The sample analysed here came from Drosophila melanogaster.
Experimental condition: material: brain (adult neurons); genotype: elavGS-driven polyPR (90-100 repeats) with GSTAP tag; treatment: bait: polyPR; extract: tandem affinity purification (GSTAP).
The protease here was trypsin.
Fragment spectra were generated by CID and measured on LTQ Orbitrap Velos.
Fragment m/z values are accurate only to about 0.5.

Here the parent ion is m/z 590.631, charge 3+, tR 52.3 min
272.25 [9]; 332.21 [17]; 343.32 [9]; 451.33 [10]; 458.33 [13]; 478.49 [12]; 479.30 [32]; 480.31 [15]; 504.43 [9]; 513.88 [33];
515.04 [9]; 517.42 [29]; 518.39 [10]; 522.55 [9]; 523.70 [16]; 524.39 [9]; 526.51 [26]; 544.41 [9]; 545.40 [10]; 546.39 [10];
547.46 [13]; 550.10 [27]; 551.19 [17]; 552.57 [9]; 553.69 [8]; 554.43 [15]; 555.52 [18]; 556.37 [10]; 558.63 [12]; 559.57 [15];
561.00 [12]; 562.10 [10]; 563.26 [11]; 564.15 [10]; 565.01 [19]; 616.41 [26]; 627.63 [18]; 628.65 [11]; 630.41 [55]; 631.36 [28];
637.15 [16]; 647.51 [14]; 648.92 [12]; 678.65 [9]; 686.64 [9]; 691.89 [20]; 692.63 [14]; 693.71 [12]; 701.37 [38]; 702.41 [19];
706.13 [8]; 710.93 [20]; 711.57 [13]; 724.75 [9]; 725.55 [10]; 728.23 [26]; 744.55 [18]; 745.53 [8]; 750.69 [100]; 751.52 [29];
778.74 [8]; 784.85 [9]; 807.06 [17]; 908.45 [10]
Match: AQEIND[+57.0215]LNAQVNDLR (0.20); else [+57.0215]-AQEINDLNAQVNDLR (0.10); else AQE[+57.0215]INDLNAQVNDLR (0.05)
Too few site-determining ions to place the modification firmly.
Observed mass: 1768.871 Da
Explained peaks (first sequence): {"b9++": 513.88, "y4+": 517.42, "y5+": 616.41, "y6+": 744.55, "b11++": 627.63, "b8++": 478.49, "y4+ iso1": 518.39, "y6+ iso1": 745.53}